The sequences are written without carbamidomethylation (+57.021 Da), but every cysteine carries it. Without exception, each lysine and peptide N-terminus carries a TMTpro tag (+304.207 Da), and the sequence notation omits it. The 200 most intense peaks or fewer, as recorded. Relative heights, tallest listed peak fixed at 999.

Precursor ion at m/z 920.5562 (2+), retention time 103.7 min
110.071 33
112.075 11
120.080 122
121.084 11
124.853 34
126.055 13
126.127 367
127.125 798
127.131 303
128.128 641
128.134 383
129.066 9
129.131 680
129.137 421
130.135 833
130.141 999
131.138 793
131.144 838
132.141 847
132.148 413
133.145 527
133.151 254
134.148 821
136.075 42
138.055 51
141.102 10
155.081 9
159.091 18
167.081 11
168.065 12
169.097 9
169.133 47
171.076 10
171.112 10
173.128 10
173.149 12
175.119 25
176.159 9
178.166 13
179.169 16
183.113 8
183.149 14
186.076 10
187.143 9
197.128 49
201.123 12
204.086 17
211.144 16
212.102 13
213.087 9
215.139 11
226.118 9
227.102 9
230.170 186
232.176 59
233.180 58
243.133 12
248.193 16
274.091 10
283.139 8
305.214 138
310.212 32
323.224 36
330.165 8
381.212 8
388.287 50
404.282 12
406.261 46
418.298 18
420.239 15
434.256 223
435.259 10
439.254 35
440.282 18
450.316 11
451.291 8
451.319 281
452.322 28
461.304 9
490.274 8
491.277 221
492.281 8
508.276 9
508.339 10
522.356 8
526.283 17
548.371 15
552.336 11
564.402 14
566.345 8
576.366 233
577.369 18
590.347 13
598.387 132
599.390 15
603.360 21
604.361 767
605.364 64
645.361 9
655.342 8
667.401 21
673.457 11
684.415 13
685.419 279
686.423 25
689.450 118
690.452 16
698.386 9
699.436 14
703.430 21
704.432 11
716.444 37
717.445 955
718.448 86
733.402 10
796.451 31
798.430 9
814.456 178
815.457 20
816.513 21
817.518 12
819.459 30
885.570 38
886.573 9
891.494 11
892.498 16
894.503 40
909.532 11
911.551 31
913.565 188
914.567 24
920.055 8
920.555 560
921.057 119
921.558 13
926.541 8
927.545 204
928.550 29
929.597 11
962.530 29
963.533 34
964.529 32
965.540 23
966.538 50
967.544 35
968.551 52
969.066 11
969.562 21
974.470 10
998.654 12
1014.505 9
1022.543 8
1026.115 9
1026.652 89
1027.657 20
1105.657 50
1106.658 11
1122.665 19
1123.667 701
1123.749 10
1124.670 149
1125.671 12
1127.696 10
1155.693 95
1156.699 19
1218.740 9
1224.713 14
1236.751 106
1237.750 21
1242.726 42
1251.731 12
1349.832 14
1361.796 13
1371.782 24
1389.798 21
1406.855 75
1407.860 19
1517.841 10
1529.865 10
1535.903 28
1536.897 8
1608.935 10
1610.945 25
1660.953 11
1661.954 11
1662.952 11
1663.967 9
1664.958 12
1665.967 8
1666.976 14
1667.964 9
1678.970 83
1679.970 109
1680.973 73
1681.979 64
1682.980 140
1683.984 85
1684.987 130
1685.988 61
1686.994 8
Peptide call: Q(deam)GLLPVLESFK, 0.99
Modifications: deamidation on Q1 | Theoretical neutral mass: 1839.1003 Da | Mass error: -1.3 ppm | Matched intensity: 86% | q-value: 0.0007 | Species: Homo sapiens | Measured neutral mass: 1839.098 Da
Ions assigned: immonium F = 120.08, immonium F isotope = 121.08, tag reporter = 126.13, tag reporter = 127.13, tag reporter = 127.13, tag reporter = 128.13, tag reporter = 128.13, tag reporter = 129.13, tag reporter = 129.14, tag reporter = 130.14, tag reporter = 130.14, tag reporter = 131.14, tag reporter = 131.14, tag reporter = 132.14, tag reporter = 132.15, tag reporter = 133.15, tag reporter = 133.15, tag reporter = 134.15, int(PV-CO) = 169.13, int(GL) = 171.11, int(LP-CO) = 183.15, int(PV) = 197.13, int(LP) = 211.14, int(LE-CO) = 215.14, int(LE) = 243.13, intact tag = 305.21, int(LPV) = 310.21, int(LES) = 330.17, a1 = 406.26, b1 = 434.26, b1 isotope = 435.26, int(PVLE) = 439.25, y1 = 451.32, y1 isotope = 452.32, b2 = 491.28, b2 isotope = 492.28, int(PVLES) = 526.28, a3 = 576.37, a3 isotope = 577.37, y2 = 598.39, y2 isotope = 599.39, b3 = 604.36, b3 isotope = 605.36, y3 = 685.42, y3 isotope = 686.42, a4 = 689.45, a4 isotope = 690.45, b4-H2O = 699.44, b4 = 717.45, b4 isotope = 718.45, y4-H2O = 796.45, y4 = 814.46, y4 isotope = 815.46, a6 = 885.57, a6 isotope = 886.57, y5-H2O = 909.53, precursor-H2O++ = 911.55, b6 = 913.57, b6 isotope = 914.57, precursor++ = 920.56, precursor++ isotope = 921.06, precursor++ 2nd isotope = 921.56, y5 = 927.55, y5 isotope = 928.55, a7 = 998.65, b7 = 1026.65, b7 isotope = 1027.66, y7-H2O = 1105.66, y7-H2O isotope = 1106.66, y7 = 1123.67, y7 isotope = 1124.67, y7 2nd isotope = 1125.67, a8 = 1127.70, b8 = 1155.69, b8 isotope = 1156.70, y8-H2O = 1218.74, b9-H2O = 1224.71, y8 = 1236.75, y8 isotope = 1237.75, b9 = 1242.73, y9 = 1349.83, a10 = 1361.80, b10-H2O = 1371.78, b10 = 1389.80, y10 = 1406.86, y10 isotope = 1407.86

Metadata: Sampled organism(s): Homo sapiens. The peptides come from proteins digested with trypsin. Setup: Orbitrap Exploris 480, HCD.